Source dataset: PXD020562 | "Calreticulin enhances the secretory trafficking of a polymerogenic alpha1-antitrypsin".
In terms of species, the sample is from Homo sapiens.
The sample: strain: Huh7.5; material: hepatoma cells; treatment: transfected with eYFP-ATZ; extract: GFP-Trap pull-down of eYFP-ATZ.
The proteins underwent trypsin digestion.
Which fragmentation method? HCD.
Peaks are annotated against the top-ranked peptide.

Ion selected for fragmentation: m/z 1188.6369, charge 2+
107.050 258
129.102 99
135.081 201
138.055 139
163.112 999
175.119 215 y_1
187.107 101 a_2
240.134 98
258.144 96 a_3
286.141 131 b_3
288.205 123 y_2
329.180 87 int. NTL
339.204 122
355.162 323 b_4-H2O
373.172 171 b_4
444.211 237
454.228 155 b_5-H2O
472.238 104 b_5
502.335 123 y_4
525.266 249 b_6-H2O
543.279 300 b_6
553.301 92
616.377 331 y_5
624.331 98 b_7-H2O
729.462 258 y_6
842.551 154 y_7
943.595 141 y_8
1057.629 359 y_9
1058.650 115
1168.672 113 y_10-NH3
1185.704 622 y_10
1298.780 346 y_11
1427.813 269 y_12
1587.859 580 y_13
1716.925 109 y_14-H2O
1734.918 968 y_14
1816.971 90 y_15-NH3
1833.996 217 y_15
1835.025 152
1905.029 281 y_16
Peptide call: VDASVAVFC(cam)EIQNTLINTLIR
Certainty: very high
Close rivals: none
Molecular formula: C104H174N28O33S
Monoisotopic mass: 2375.2519 Da
Error: +3.1 ppm
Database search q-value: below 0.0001
Protein's organism: Homo sapiens
Observed mass: 2375.259 Da
Order not fixed by the main ion series: V1-A3, T18-L19